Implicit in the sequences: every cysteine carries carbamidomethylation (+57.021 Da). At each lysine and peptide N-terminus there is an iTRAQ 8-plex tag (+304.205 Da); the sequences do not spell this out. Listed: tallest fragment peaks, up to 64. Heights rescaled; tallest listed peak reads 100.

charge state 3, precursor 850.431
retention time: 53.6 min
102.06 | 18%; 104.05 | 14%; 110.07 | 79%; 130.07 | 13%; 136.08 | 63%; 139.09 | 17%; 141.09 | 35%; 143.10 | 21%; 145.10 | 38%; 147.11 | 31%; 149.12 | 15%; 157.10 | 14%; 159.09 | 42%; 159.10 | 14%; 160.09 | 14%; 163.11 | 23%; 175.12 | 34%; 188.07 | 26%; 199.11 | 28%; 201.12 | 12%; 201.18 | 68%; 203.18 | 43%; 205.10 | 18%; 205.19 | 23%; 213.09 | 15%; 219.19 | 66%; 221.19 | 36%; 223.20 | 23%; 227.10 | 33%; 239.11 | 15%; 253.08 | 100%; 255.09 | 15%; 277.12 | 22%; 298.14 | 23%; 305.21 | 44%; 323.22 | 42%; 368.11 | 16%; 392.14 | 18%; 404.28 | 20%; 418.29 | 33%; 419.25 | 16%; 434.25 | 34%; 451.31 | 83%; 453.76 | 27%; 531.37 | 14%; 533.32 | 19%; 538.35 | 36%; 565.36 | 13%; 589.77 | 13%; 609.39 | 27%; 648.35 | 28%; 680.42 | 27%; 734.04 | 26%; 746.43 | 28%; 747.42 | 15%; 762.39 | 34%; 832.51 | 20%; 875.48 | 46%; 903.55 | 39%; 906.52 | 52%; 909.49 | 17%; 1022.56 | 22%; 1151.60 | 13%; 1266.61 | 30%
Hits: {"EVDNLFEDFETPEAASK": "confident, 99%"}
Modifications: only the fixed ones | Elemental formula: C99[13C]14H173N25[15N]2O39 | Bond coverage: 13 of 16
What each peak is: imm E 102.06 | internal-PEA 298.14 | internal-FED 392.14 | b1 434.25 | y1 451.31 | y6^2+ 453.76 | b2 533.32 | y2 538.35 | y3 609.39 | b3 648.35 | y4 680.42 | b4 762.39 | b5 875.48 | y6 906.52 | b6 1022.56 | b7 1151.60 | b8 1266.61

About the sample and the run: Taxonomy: Penaeus vannamei. Recorded for this sample: material: hepatopancreas; treatment: white spot syndrome virus infection; time: 12 h post infection. Peptides were produced with trypsin as the protease. Run on Q Exactive HF.